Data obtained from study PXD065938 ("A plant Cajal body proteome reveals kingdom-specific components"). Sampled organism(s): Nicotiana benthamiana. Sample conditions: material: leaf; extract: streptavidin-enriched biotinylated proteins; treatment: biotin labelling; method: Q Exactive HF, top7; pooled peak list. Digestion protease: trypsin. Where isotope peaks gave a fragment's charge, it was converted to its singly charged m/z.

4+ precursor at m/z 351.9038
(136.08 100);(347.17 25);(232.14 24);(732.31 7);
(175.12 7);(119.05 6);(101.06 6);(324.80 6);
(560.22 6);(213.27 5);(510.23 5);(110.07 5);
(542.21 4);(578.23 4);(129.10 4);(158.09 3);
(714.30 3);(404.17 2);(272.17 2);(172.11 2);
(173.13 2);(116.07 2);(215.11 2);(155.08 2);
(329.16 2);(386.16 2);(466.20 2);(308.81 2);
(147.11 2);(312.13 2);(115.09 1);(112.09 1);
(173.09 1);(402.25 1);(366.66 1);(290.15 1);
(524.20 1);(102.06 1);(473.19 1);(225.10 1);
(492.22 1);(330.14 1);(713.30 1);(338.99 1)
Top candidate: EHHSSPGYYDGR, very high
Mods: none
Formula: C60H81N19O21
Monoisotopic mass: 1403.5854 Da
Matched intensity: 80%
Bonds covered: 7 of 11
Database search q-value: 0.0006
Measured neutral mass: 1403.586 Da
Fragment matches: 175.12 y(1), 232.14 y(2), 347.17 y(3), 510.23 y(4), 404.17 b(3), 578.23 b(5), 732.31 b(7), 366.66 b(7)++, 158.09 y(1)-NH3, 215.11 y(2)-NH3, 329.16 y(3)-H2O, 330.14 y(3)-NH3, 492.22 y(4)-H2O, 713.30 y(6)-NH3, 386.16 b(3)-H2O, 473.19 b(4)-H2O, 560.22 b(5)-H2O, 714.30 b(7)-H2O, 102.06 a(1), 155.08 internal-PG, 225.10 internal-HS, 312.13 internal-HSS, 110.07 imm. H, 112.09 imm. R-NH3, 136.08 imm. Y